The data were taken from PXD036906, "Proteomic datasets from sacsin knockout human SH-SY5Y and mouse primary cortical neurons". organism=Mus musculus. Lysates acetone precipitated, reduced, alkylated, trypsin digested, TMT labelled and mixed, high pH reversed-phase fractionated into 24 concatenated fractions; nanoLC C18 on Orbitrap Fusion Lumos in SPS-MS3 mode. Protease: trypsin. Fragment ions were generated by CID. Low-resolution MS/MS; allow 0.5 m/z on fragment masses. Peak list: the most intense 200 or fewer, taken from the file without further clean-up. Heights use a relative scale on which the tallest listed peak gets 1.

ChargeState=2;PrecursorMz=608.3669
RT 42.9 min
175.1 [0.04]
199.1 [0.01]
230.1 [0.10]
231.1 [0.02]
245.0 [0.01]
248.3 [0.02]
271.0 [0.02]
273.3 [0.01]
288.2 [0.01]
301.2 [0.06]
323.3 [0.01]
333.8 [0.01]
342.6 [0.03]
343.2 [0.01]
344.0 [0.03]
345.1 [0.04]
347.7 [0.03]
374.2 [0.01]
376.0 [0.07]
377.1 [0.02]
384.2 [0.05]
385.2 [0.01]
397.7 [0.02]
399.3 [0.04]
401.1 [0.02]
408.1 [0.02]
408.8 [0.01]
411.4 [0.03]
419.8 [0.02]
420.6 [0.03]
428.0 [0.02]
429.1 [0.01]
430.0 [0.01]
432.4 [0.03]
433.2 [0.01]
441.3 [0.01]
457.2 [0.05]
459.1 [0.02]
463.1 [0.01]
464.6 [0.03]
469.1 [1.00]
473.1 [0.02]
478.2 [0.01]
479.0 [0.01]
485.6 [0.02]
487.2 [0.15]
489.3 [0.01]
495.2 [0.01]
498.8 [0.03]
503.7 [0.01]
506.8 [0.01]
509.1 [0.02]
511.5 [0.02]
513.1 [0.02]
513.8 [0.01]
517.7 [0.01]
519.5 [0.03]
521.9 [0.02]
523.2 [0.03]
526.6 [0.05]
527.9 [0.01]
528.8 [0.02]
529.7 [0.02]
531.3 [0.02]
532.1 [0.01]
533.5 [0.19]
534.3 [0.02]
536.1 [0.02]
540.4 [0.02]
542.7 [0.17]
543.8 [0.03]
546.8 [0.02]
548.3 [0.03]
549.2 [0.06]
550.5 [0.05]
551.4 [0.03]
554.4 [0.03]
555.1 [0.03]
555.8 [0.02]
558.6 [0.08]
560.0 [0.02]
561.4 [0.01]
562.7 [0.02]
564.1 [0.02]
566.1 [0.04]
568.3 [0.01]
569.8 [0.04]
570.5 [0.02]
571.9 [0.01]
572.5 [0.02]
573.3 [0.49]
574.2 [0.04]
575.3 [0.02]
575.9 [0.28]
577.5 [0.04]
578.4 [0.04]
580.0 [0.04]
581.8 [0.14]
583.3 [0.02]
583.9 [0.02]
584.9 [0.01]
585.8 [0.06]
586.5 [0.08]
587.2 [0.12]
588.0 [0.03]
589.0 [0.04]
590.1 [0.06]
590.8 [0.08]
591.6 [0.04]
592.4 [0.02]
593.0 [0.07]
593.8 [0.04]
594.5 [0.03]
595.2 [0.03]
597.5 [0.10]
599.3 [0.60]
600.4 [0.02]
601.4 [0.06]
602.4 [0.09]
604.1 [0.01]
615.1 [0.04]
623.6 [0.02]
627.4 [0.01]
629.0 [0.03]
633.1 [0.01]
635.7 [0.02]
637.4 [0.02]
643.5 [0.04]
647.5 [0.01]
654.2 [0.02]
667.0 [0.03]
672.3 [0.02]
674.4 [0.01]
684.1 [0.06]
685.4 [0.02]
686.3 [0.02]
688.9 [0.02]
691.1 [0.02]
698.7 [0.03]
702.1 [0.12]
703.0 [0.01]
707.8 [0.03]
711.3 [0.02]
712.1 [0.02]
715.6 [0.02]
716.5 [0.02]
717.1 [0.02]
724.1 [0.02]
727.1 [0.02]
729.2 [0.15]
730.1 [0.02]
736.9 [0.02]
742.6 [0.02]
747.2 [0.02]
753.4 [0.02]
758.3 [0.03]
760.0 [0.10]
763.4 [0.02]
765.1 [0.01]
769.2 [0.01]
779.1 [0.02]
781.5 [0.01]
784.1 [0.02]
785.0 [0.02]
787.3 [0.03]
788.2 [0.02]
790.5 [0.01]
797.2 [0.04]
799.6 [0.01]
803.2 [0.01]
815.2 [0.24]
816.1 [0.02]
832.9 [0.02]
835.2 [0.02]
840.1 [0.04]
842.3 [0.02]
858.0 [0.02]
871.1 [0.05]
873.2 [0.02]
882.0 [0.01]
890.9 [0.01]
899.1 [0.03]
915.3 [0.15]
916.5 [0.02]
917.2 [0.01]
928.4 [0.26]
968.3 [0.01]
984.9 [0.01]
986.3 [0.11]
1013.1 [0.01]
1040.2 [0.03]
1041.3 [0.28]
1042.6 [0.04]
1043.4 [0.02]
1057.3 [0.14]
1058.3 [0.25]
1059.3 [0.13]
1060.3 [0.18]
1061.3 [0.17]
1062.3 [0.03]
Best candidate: (+229.16)-AGEQSILLR
Probability: 0.98
Theoretical neutral mass: 1214.7186 Da
Precursor error: +0.6 ppm
Intensity explained: 33%
Bond coverage: 7 of 8
Source protein: Cytoplasmic dynein 2 heavy chain 1 (Dync2h1, Q45VK7)
Taxon: Mus musculus
Observed mass: 1214.719 Da
Annotation:
* 401.1 = y3
* 469.1 = b3-H2O
* 487.2 = b3
* 587.2 = a4
* 599.3 = p-H2O^2+
* 615.1 = b4
* 684.1 = b5-H2O
* 702.1 = b5
* 703.0 = b5 iso1
* 729.2 = y6
* 730.1 = y6 iso1
* 797.2 = b6-H2O
* 815.2 = b6
* 816.1 = b6 iso1
* 915.3 = y8
* 916.5 = y8 iso1
* 928.4 = b7
* 1041.3 = b8